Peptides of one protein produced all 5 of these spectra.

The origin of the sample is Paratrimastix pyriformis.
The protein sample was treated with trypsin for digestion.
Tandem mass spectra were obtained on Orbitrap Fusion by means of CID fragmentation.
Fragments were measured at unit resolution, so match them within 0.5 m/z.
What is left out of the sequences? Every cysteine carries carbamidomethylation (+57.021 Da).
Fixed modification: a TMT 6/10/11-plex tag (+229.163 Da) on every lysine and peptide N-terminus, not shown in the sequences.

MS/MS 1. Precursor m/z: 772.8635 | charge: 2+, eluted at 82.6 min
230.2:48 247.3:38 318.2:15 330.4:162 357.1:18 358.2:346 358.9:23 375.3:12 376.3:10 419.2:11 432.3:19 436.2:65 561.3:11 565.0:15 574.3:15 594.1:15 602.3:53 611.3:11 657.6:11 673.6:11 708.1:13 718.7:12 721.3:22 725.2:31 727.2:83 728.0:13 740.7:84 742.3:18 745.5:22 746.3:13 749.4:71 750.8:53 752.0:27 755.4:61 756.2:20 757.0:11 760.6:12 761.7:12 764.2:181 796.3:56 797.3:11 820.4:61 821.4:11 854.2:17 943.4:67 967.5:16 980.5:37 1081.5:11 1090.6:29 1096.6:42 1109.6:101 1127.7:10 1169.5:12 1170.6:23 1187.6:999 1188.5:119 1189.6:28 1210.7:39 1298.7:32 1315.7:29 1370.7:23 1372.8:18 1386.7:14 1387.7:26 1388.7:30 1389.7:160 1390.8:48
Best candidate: QPFFACETCR (0.99)
Peaks accounted for: 330.4 (a1) | 358.2 (b1) | 436.2 (y3) | 602.3 (b3) | 721.3 (a4) | 725.2 (y5) | 749.4 (b4) | 764.2 (parent-H2O++) | 796.3 (y6) | 797.3 (y6 M+1) | 820.4 (b5) | 821.4 (b5 M+1) | 943.4 (y7) | 980.5 (b6) | 1109.6 (b7) | 1170.6 (y9-NH3) | 1187.6 (y9) | 1188.5 (y9 M+1) | 1210.7 (b8) | 1370.7 (b9)

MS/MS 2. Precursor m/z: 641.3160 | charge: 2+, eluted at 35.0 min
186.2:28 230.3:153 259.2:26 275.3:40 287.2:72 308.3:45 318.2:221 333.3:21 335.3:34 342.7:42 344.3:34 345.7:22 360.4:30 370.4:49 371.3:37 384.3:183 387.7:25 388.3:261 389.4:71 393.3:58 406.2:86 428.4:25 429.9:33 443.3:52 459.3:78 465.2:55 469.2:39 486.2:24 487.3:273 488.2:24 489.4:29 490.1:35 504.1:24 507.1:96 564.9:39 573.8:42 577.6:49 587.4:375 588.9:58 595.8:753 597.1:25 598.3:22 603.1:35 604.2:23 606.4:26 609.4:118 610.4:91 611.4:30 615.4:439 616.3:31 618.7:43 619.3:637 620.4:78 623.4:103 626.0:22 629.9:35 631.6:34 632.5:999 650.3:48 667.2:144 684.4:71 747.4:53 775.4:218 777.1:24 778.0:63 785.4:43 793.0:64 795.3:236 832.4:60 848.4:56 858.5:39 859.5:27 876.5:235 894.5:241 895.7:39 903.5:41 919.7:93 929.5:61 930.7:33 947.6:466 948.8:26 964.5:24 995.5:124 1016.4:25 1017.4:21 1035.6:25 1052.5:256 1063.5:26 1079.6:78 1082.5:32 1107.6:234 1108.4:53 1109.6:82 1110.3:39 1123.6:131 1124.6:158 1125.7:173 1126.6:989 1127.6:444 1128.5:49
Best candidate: GTVQCTACR (0.99)
Peaks accounted for: 259.2 (a1) | 287.2 (b1) | 318.2 (y2-NH3) | 335.3 (y2) | 388.3 (b2) | 389.4 (b2 M+1) | 406.2 (y3) | 459.3 (a3) | 487.3 (b3) | 488.2 (b3 M+1) | 507.1 (y4) | 587.4 (a4) | 615.4 (b4) | 616.3 (b4 M+1) | 632.5 (parent-H2O++) | 650.3 (y5-NH3) | 667.2 (y5) | 747.4 (a5) | 775.4 (b5) | 795.3 (y6) | 858.5 (b6-H2O) | 876.5 (b6) | 894.5 (y7) | 929.5 (b7-H2O) | 947.6 (b7) | 948.8 (b7 M+1) | 995.5 (y8) | 1107.6 (b8) | 1108.4 (b8 M+1)

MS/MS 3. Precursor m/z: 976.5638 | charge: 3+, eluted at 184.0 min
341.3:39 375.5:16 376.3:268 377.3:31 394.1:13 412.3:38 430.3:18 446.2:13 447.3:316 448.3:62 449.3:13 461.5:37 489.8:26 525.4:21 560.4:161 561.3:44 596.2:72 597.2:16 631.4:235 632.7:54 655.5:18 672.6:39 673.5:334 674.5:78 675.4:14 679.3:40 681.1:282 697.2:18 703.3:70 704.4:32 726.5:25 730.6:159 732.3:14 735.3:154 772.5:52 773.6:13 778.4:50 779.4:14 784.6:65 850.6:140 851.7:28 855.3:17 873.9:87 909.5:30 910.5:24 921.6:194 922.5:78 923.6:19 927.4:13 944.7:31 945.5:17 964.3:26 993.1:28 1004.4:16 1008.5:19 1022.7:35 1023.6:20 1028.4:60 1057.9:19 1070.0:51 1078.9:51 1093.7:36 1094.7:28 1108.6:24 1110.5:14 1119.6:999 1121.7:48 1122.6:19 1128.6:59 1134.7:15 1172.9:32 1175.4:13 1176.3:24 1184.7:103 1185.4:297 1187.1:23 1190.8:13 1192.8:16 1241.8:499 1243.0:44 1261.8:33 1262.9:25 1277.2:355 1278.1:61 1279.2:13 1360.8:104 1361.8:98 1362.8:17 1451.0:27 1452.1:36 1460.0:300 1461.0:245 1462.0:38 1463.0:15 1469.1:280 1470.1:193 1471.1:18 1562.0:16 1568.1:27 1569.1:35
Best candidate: LSMAAFAGPDAVVPAQDLATVLLAK (0.99)
Peaks accounted for: 376.3 (y1) | 377.3 (y1 M+1) | 412.3 (b2-H2O) | 447.3 (y2) | 448.3 (y2 M+1) | 560.4 (y3) | 631.4 (b11++) | 673.5 (y4) | 674.5 (y4 M+1) | 681.1 (b12++) | 703.3 (b5) | 704.4 (b5 M+1) | 730.6 (b13++) | 735.3 (y12++) | 772.5 (y5) | 773.6 (y5 M+1) | 784.6 (y13++) | 850.6 (b6) | 851.7 (b6 M+1) | 921.6 (b7) | 922.5 (b7 M+1) | 944.7 (y7) | 945.5 (y7 M+1) | 1172.9 (y9) | 1184.7 (b22++ or y22++) | 1261.8 (b11) | 1262.9 (b11 M+1) | 1360.8 (b12) | 1361.8 (b12 M+1) | 1460.0 (b13) | 1461.0 (b13 M+1) | 1469.1 (y12) | 1470.1 (y12 M+1) | 1568.1 (y13)

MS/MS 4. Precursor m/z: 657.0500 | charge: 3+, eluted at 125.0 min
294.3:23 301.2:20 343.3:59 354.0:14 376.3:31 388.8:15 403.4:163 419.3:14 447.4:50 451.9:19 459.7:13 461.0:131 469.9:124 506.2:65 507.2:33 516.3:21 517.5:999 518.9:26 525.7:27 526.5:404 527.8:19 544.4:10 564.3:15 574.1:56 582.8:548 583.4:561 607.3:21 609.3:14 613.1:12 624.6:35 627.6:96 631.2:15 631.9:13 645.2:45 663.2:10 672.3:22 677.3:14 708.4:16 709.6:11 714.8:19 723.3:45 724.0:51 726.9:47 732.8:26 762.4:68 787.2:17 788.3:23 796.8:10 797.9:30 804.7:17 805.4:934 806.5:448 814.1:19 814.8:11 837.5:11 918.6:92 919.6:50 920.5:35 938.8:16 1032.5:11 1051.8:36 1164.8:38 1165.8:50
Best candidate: APAGTPLTLLPTTYPAR (0.99)
Peaks accounted for: 343.3 (y3) | 403.4 (y7++) | 461.0 (b8-H2O++) | 469.9 (b8++) | 506.2 (y4) | 516.3 (y9++) | 517.5 (b9-H2O++) | 526.5 (b9++ or b4) | 574.1 (b10-H2O++) | 582.8 (b10++) | 607.3 (y5) | 627.6 (b5) | 805.4 (y7) | 806.5 (y7 M+1) | 918.6 (y8) | 919.6 (y8 M+1) | 1051.8 (b9) | 1164.8 (b10)

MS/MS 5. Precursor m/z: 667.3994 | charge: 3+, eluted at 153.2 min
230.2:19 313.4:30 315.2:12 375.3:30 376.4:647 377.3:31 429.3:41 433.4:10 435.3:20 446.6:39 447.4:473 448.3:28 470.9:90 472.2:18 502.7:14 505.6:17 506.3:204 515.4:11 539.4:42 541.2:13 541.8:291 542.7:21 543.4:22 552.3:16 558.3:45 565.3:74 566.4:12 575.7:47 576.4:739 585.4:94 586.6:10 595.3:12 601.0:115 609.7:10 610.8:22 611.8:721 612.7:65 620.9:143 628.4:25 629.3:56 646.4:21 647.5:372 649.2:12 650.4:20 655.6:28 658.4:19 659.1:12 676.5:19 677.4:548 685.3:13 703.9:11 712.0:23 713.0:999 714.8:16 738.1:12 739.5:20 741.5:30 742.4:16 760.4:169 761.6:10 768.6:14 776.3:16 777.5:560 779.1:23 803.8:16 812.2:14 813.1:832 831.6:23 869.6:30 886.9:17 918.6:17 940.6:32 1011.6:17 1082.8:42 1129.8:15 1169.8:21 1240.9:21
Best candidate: GEVLLQAAASALAEAK (0.99)
Peaks accounted for: 376.4 (y1) | 377.3 (y1 M+1) | 429.3 (y2-H2O) | 447.4 (y2) | 448.3 (y2 M+1) | 470.9 (b7++) | 506.3 (b8++) | 541.8 (b9++) | 576.4 (y3) | 585.4 (b10++) | 611.8 (b11-H2O++) | 620.9 (b11++) | 628.4 (b4) | 647.5 (y4) | 677.4 (b12++) | 713.0 (b13++) | 741.5 (b5) | 742.4 (b5 M+1) | 760.4 (y5) | 761.6 (y5 M+1) | 777.5 (b14++) | 813.1 (b15++) | 831.6 (y6) | 869.6 (b6) | 940.6 (b7) | 1082.8 (b9) | 1169.8 (b10) | 1240.9 (b11)

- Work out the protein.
  E3 ubiquitin-protein ligase HERC2 (PAPYR_6903, A0ABQ8UH86).